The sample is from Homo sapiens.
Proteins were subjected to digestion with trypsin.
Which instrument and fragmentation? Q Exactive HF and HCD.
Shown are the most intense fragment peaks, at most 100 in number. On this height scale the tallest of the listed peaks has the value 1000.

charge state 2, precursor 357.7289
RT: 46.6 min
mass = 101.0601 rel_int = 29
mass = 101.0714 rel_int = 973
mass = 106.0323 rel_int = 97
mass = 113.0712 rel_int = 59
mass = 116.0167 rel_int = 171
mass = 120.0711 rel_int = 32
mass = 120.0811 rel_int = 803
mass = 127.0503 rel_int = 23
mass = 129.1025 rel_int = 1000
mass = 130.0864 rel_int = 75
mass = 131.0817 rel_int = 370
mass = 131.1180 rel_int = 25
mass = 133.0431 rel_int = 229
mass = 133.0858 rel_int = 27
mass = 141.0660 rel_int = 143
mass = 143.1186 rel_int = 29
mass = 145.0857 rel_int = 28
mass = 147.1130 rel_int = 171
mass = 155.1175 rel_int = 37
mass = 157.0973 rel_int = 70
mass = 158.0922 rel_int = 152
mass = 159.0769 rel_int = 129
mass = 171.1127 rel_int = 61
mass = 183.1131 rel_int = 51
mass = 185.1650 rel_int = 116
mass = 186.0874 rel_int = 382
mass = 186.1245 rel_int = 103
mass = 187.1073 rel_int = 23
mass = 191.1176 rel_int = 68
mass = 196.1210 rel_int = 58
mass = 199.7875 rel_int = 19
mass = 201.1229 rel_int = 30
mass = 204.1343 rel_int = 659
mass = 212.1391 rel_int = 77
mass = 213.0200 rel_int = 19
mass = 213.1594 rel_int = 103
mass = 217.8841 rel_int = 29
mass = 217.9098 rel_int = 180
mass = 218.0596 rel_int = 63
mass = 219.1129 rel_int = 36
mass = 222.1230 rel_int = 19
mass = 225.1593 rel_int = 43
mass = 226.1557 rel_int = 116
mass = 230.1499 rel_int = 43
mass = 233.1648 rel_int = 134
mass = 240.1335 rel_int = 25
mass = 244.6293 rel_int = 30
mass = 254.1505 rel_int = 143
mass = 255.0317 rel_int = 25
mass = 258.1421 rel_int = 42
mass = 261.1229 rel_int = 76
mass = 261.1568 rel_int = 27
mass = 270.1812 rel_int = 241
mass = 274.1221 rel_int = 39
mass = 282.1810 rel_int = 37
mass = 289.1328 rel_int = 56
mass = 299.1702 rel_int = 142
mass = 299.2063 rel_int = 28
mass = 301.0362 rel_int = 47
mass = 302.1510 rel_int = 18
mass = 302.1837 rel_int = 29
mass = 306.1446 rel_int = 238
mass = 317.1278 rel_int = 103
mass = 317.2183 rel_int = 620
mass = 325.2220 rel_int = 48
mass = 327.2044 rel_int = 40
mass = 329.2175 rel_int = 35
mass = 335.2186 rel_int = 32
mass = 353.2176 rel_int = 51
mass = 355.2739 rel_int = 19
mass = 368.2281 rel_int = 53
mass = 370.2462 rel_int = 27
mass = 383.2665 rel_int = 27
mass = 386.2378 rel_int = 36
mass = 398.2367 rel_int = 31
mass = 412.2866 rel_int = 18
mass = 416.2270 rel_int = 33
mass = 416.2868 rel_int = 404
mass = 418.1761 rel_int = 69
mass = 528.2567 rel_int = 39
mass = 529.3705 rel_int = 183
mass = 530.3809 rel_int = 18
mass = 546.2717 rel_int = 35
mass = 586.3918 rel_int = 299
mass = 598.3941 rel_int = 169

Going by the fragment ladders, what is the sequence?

Given a precursor m/z of 357.7289 and a charge of 2+, the neutral mass equals 713.443 Da.

Start at 19.018 (water plus a proton) and follow the y series from the C-terminus:
y1 147.1130: +128.0952 = K
y2 204.1343: +57.0213 = G
y3 317.2183: +113.0840 = L/I
y4 416.2868: +99.0685 = V
y5 529.3705: +113.0837 = L/I
y6 586.3918: +57.0213 = G
Gap from the last y ion to MH+: 128.06 = A with the terminal +57.02

b fragments, read from the N-terminus, starting with one proton (1.007):
b2 186.0874: +185.0801 = a gap that fits A + N, or G + Q (order open)
b3 299.1702: +113.0828 = L/I
b4 398.2367: +99.0665 = V
How far from the last b ion to MH+ minus water? 298.20 = unidentified residues

We match the spectrum to (cam)-AGLVIGK, calculated mass 713.444 Da. Telling L from I takes more than these masses.

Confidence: fairly confident
Fragment ions: 129.10 y1-H2O; 101.07 a1; 204.13 y2; 317.22 y3; 416.29 y4; 186.09 b2; 586.39 y6; 270.18 GLV internal; 529.37 y5; 147.11 y1; 158.09 a2; 299.17 b3; 186.12 y2-H2O; 130.09 y1-NH3; 398.24 b4; 299.21 y3-H2O; 370.25 a4; 383.27 GLVI internal; 187.11 y2-NH3